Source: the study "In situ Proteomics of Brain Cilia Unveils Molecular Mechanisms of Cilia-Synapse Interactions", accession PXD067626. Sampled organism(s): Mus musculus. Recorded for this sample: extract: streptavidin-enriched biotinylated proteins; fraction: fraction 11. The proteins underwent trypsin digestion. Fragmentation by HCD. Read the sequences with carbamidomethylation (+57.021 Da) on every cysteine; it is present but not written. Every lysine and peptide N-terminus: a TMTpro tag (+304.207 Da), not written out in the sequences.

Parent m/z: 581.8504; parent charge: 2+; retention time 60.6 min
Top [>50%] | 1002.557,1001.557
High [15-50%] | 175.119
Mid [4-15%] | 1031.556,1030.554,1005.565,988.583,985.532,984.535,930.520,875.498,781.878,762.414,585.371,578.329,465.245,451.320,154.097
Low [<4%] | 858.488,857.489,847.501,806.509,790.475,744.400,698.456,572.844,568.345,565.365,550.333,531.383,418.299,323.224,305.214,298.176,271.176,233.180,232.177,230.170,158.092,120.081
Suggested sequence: CLPSLLR
Confidence in the match: 50%
Competing matches: CLPSILR - 50%
Ion assignments (top candidate):
158.09	y1-NH3
175.12	y1
271.18	y2-NH3
298.18	int(LPS)
305.21	intact tag
465.25	b1
550.33	a2
568.35	y5-NH3
572.84	parent-H2O 2+
578.33	b2
585.37	y5
698.46	y6
744.40	b4-H2O
762.41	b4
847.50	a5
857.49	b5-H2O
875.50	b5
988.58	b6